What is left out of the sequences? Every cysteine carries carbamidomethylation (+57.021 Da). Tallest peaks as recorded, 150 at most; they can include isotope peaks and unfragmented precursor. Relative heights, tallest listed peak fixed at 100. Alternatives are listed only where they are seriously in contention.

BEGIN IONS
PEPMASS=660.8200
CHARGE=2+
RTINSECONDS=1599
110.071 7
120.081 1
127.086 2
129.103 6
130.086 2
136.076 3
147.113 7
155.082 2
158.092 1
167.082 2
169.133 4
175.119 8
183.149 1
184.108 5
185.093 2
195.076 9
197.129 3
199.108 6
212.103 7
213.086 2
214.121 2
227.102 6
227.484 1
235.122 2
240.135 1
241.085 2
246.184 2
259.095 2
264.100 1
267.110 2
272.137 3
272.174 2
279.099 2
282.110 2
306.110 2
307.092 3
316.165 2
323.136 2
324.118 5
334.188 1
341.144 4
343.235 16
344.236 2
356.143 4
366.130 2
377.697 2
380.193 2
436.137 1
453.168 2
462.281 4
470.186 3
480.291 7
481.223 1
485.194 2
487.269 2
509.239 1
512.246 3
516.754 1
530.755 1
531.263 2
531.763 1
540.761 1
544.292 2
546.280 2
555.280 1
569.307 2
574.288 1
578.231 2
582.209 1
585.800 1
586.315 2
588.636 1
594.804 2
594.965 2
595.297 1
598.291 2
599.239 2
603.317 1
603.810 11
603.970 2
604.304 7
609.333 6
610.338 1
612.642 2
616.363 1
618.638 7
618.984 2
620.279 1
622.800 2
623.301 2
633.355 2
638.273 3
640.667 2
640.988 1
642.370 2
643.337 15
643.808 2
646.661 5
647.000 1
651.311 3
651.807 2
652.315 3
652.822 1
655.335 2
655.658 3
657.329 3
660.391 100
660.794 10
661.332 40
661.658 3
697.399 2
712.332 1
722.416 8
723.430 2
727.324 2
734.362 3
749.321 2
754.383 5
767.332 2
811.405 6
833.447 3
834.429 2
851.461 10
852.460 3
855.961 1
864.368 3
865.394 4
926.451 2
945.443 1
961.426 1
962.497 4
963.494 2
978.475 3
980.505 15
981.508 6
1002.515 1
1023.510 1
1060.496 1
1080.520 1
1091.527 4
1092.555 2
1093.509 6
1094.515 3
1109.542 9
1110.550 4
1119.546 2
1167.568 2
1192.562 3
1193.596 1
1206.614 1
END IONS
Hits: {"NPEEEIEHPVK": 0.99}
PTMs: none
Chemical formula: C57H89N15O21
Monoisotopic mass: 1319.6357 Da
Error: -7.8 ppm
Bond coverage: 10 of 10
Protein: Protein-glutamine gamma-glutamyltransferase E (TGM3, A6QP57)
Residues: 542-552
Species: Bos taurus
Peptide ends: one end was not made by the enzyme
Assignments: 147.113 y1 | 246.184 y2 | 343.235 y3 | 480.291 y4 | 609.333 y5 | 722.416 y6 | 851.461 y7 | 980.505 y8 | 1109.542 y9 | 555.280 y9 2+ | 1206.614 y10 | 603.810 y10 2+ | 212.103 b2 | 341.144 b3 | 470.186 b4 | 599.239 b5 | 129.103 y1-H2O | 130.086 y1-NH3 | 462.281 y4-H2O | 833.447 y7-H2O | 834.429 y7-NH3 | 962.497 y8-H2O | 1091.527 y9-H2O | 546.280 y9-H2O 2+ | 594.804 y10-H2O 2+ | 595.297 y10-NH3 2+ | 195.076 b2-NH3 | 323.136 b3-H2O | 324.118 b3-NH3 | 453.168 b4-NH3 | 582.209 b5-NH3 | 184.108 a2 | 169.133 internal-PV-CO | 197.129 internal-PV | 199.108 internal-PE-CO | 227.102 internal-PE | 267.110 internal-EH | 334.188 internal-HPV | 356.143 internal-PEE | 380.193 internal-IEH | 110.071 imm H | 344.236 y3 isotope | 610.338 y5 isotope | 852.460 y7 isotope | 963.494 y8-H2O isotope | 981.508 y8 isotope | 1110.550 y9 isotope

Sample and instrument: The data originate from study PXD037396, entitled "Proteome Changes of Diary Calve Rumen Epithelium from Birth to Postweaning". In terms of species, the sample is from Bos taurus. The sample was digested using trypsin. Data were collected with HCD fragmentation on Q Exactive HF.